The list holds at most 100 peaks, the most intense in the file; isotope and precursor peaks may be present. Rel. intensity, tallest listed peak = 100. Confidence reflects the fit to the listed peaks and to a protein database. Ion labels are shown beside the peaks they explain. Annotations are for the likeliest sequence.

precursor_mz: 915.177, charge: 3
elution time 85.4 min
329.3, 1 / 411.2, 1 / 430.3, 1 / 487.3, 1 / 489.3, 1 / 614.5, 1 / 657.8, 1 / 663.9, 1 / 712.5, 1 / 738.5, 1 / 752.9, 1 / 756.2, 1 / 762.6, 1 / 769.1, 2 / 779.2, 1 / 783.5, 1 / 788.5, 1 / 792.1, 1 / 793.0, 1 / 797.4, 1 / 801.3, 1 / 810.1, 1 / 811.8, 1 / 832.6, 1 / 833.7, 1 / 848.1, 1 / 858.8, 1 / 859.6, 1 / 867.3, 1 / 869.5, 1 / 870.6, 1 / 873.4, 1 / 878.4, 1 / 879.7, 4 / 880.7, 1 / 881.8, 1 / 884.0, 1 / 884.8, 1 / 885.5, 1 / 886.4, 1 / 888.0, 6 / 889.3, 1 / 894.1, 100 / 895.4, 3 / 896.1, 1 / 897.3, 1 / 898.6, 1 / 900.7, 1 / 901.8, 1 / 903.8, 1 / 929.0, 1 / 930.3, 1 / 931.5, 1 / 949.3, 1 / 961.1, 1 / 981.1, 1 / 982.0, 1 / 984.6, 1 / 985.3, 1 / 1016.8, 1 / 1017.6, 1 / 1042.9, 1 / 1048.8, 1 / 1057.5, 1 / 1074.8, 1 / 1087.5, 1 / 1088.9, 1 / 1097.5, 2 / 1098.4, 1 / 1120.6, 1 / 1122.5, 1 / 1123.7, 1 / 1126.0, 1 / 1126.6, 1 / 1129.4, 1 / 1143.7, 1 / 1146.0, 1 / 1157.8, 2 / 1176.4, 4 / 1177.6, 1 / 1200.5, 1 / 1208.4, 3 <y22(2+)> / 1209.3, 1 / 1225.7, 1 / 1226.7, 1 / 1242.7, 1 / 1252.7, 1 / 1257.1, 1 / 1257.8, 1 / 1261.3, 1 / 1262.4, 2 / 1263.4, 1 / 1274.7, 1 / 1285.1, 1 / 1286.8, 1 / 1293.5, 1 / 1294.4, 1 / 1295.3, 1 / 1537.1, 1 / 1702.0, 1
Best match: [+229.1629]-VTGPQATTGTPLVTM[+15.9949]RPASQAGK[+229.1629]
How sure: tentative, 60%
Competing matches: -
Measured neutral mass: 2742.509 Da

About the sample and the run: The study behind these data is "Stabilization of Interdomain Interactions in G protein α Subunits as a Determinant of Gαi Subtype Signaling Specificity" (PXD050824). Source organism: Homo sapiens. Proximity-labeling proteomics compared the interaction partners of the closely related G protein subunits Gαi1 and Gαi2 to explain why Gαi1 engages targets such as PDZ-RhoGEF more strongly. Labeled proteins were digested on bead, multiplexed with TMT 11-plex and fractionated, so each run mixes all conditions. Proteolysis: trypsin. The measurements used Orbitrap Fusion as the mass spectrometer and CID for fragmentation. Fragment m/z values are accurate only to about 0.5.